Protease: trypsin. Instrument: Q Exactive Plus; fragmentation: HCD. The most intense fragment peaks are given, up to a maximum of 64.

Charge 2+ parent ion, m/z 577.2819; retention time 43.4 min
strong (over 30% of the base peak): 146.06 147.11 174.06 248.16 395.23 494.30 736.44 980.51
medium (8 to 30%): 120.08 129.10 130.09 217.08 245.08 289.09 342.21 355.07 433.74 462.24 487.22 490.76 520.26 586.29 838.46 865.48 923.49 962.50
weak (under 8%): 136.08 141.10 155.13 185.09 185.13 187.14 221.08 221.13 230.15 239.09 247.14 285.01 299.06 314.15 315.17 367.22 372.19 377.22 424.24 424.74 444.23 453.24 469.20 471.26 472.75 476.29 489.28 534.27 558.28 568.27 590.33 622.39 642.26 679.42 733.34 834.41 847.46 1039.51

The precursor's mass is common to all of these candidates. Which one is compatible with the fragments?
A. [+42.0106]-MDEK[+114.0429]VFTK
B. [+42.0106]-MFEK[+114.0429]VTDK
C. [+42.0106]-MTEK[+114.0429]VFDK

Candidate A. Tally of matched b and y ions: 10 for A, 4 for B and 4 for C.

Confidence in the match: high, 99%
Fragment matches:
  120.08 immonium F
  129.10 y(1)-H2O
  130.09 y(1)-NH3
  146.06 a(1)
  147.11 y(1)
  174.06 b(1)
  217.08 int. DE-CO
  230.15 y(2)-H2O
  245.08 int. DE
  247.14 int. VF
  248.16 y(2)
  289.09 b(2)
  342.21 int. K[+114.0429]V
  372.19 int. EK[+114.0429]
  377.22 y(3)-H2O
  395.23 y(3)
  424.24 y(6)-H2O 2+
  453.24 int. EK[+114.0429]V-H2O
  469.20 int. DEK[+114.0429]-H2O
  471.26 int. EK[+114.0429]V
  476.29 y(4)-H2O
  487.22 int. DEK[+114.0429]
  489.28 int. K[+114.0429]VF
  490.76 y(7) 2+
  494.30 y(4)
  568.27 p-H2O 2+
  586.29 int. DEK[+114.0429]V
  590.33 int. K[+114.0429]VFT
  642.26 b(4)-H2O
  736.44 y(5)
  847.46 y(6)-H2O
  865.48 y(6)
  962.50 y(7)-H2O
  980.51 y(7)